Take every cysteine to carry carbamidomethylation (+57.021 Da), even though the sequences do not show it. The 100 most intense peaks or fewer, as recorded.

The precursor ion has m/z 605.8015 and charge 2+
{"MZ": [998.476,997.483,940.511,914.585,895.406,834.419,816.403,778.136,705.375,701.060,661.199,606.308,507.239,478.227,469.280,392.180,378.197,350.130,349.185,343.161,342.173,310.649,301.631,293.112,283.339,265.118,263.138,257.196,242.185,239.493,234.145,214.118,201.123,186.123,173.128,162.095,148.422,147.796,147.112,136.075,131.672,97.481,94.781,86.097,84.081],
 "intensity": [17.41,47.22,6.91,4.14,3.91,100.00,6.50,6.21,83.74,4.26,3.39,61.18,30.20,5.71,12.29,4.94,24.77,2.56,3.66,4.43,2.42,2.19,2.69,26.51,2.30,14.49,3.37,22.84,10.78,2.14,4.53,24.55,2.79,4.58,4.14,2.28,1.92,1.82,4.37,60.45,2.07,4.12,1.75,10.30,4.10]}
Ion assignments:
y1 +K 147.112
y2 +S 234.145
y4 +GS 378.197
y5 +E 507.239
y7 +VV 705.375
y8 +E 834.419
y9 +Y 997.483
b3 +GGV 214.118
y8-18 816.403
a3 186.123
internal VY 263.138
internal YE-28 265.118
internal YE 293.112
internal VYE 392.180
immonium K-17 84.081
immonium Y 136.075
ID: GGVYEVVEGSSK (99%)
Theoretical neutral mass: 1209.5877 Da
Share of listed intensity explained: 68%
Cleavages seen: 7 of 11
Precursor neutral mass: 1209.588 Da

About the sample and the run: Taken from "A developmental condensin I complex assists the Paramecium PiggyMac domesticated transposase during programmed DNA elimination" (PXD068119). Sample from Paramecium tetraurelia. Proteolytic enzyme: trypsin. Data acquired on timsTOF Pro 2.